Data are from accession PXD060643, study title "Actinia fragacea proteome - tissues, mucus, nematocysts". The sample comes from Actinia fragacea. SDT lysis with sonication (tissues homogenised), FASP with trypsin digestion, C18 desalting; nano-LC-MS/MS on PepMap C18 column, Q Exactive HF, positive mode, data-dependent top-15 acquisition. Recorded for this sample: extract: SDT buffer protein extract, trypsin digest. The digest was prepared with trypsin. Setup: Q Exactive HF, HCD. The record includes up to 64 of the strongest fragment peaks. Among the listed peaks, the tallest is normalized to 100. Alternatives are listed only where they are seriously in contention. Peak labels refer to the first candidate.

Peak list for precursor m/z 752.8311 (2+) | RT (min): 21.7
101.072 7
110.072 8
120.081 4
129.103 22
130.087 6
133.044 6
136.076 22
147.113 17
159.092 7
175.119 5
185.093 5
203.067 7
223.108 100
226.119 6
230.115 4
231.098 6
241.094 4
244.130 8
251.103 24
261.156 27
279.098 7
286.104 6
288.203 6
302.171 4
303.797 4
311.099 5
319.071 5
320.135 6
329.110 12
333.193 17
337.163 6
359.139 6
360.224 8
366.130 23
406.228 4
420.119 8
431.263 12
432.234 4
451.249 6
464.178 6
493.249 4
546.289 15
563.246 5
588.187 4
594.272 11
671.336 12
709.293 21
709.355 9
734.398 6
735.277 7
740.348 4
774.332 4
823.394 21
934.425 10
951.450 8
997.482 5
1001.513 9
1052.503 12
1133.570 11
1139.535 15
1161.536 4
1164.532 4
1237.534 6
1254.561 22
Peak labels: 147.113 -> y1 +K, 261.156 -> y2 +N, 360.224 -> y3 +V, 431.263 -> y4 +A, 546.289 -> y5 +D, 709.355 -> y6 +Y, 823.394 -> y7 +N, 951.450 -> y8 +Q, 1052.503 -> y9 +T, 1139.535 -> y10 +S, 1254.561 -> y11 +D, 251.103 -> b2 +SY, 366.130 -> b3 +D, 129.103 -> y1-H2O, 130.087 -> y1-NH3, 244.130 -> y2-NH3, 934.425 -> y8-NH3, 1237.534 -> y11-NH3, 223.108 -> a2, 203.067 -> DS internal, 230.115 -> TQ internal, 279.098 -> YD internal, 464.178 -> NYDA internal, 101.072 -> Imm-Q, 136.076 -> Imm-Y
Candidate peptides:
#1 SYDSTQNYDAVNK (high)
Calculated mass: 1503.6478 Da | Precursor mass error: -0.1 ppm | Share of listed intensity explained: 62% | Backbone bonds with an ion: 11 of 12 | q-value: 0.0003 | Source protein: Major antigen-like (LOC116302483, A0A6P8IMP2) | Precursor neutral mass: 1503.648 Da | Specificity: one end was not made by the enzyme